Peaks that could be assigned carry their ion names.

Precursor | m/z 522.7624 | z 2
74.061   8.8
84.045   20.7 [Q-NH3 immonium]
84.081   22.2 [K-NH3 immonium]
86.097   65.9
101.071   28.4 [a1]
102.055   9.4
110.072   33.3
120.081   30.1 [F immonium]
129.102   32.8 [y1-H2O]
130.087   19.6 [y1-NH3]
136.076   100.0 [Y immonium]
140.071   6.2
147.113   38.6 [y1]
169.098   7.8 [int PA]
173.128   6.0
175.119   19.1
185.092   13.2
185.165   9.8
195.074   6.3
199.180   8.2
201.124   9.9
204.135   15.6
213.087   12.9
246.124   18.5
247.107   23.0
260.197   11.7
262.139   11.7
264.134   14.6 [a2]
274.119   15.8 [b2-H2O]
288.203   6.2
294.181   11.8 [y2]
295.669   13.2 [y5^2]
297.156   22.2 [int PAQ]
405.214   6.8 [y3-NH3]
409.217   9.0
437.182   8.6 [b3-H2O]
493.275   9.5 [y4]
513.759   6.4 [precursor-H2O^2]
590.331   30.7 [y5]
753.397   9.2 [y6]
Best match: QYYPAQFK
Match probability: 99%
Lower-ranked matches: none found
Mods: none
Elemental formula: C51H69N11O13
Matched intensity: 60%
Backbone bonds with an ion: 5 of 7
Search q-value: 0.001
Protein match: Intestinal acid PHOsphatase (pho-4, Q22525)
Precursor neutral mass: 1043.510 Da

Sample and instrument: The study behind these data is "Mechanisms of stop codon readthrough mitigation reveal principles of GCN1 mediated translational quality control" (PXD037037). Organisms in this study: Caenorhabditis elegans and Homo sapiens. Protein cleavage by trypsin. Instrument = Q Exactive HF; fragmentation = HCD.